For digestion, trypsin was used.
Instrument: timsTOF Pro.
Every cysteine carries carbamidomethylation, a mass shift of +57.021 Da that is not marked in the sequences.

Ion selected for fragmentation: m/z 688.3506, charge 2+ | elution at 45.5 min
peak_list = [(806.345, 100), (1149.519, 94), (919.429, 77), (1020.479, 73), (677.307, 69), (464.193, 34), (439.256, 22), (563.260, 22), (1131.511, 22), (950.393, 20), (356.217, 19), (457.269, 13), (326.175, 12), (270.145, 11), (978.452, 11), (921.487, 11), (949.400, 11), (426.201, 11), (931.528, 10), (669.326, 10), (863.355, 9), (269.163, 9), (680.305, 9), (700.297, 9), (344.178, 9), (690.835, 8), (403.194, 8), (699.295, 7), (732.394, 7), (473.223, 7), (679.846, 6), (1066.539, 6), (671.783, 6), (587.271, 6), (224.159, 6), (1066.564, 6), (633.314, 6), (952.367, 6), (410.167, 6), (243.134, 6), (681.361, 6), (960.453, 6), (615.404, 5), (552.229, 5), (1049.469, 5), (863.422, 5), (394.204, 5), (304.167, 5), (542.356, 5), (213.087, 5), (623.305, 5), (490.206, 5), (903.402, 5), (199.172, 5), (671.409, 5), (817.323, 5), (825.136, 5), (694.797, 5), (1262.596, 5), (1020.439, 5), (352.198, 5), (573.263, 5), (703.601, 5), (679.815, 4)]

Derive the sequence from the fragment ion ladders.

A neutral mass of 1374.687 Da follows from the precursor at m/z 688.3506 with charge 2+.

y-ion series, C-terminus onward, starting at 19.018 (water plus a proton):
y? 464.193: +445.175 = an unassigned stretch
y? 563.260: +99.067 = V
y? 677.307: +114.047 = N
y? 806.345: +129.038 = E
y? 919.429: +113.084 = L/I
y? 1020.479: +101.050 = T
y? 1149.519: +129.040 = E
y? 1262.596: +113.077 = L/I
Delta (MH+ - last y): 113.10 = L/I

b ladder, read from the N-terminal end, beginning with a proton (1.007):
b? 356.217: +355.210 = an unassigned stretch
b? 457.269: +101.052 = T

From these steps alone: LLETLENV<gap 445.175>. Each L may be isoleucine.

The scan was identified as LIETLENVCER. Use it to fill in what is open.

445.175: C[+57.0215]ER, 445.174 by calculation
Total: 1374.681 Da calculated, 1374.687 Da from the precursor.

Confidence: firm, 99%
Peak annotations: int(IE) = 243.134; b3 = 356.217; b4-18 = 439.256; b4 = 457.269; y3 = 464.193; int(ETLE) = 473.223; y4 = 563.260; y5 = 677.307; y6 = 806.345; y7 = 919.429; y8 = 1020.479; y9-18 = 1131.511; y9 = 1149.519; y10 = 1262.596